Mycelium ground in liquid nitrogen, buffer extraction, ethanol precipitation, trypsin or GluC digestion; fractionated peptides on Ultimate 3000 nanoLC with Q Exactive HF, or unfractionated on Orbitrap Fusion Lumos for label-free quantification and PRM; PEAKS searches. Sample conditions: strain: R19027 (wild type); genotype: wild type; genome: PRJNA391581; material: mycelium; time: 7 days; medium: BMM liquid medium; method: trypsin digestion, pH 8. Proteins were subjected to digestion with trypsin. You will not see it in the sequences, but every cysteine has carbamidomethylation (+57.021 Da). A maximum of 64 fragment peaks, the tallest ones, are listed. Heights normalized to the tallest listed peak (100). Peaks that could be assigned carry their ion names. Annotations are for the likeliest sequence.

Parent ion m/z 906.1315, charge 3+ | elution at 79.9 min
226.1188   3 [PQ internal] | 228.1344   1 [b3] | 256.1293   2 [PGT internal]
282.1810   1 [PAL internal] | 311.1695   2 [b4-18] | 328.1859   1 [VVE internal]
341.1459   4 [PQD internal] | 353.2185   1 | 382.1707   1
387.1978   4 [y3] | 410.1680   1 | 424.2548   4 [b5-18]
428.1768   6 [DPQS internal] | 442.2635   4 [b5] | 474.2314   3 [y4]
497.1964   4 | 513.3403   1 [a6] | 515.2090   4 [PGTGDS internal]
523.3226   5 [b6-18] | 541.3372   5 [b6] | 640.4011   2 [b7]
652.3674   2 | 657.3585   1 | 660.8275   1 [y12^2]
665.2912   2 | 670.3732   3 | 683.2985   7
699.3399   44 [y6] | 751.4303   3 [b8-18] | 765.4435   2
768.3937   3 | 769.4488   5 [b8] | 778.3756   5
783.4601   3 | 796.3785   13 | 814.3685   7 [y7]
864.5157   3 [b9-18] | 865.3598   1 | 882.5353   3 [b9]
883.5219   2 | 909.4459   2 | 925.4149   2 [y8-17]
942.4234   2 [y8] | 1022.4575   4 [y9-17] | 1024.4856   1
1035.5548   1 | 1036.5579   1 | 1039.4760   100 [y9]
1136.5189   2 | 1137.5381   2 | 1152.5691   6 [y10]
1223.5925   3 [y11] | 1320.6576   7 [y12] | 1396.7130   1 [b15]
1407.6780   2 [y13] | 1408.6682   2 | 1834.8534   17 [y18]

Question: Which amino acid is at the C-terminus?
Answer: That is arginine (R).

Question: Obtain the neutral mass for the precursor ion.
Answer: From (m/z − 1.00728) × 3 we get 2715.373 Da.

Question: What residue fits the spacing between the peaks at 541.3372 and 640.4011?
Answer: The step is 99.0639; valine (V) has residue mass 99.0684 and matches it.

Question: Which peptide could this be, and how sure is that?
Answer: GVATLVVEIPGTGDSPALPQDPQSPDR
Estimated confidence: 99%

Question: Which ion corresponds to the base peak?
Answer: It is y9 at m/z 1039.4760: the last 9 residues (PQDPQSPDR), charge 1+.

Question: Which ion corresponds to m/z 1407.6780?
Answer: The ion observed at m/z 1407.6780 is y13. It represents the last 13 residues (SPALPQDPQSPDR), charge 1+.

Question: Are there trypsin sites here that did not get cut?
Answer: No.